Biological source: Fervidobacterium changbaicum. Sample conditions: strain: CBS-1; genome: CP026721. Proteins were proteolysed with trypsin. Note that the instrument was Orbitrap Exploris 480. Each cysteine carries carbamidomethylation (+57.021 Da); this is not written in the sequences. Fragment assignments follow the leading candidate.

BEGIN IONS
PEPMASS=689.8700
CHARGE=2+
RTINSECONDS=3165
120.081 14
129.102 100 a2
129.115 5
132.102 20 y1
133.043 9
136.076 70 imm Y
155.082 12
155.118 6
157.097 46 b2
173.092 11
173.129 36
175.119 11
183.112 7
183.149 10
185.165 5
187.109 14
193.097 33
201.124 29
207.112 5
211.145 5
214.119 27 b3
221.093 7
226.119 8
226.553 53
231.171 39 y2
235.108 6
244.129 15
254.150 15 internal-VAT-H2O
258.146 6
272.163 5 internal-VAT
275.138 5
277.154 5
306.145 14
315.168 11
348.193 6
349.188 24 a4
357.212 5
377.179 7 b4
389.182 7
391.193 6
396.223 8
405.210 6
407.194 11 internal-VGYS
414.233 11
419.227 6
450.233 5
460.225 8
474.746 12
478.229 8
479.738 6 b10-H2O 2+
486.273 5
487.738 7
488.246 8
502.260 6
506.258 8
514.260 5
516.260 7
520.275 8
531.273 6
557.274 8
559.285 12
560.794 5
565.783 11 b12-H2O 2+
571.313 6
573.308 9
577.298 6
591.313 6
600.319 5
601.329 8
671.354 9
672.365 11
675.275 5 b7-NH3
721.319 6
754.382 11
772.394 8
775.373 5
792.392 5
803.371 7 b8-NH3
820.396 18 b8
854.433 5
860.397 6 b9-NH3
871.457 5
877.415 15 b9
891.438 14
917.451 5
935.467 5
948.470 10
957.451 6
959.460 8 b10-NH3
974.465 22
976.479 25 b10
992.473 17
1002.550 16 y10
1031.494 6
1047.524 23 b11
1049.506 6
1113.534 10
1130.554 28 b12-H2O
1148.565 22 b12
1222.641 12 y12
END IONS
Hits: {"GVGYSNNKGVATVL": 0.99}
Modified residues: none
Mass error: +0.2 ppm
Cleavages seen: 9 of 13
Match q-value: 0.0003
Protein: Ig-like domain (Group 3) (CBS1_04245, A0ABX5QRR5)
Location: 149-162
Cleavage: one end was not made by the enzyme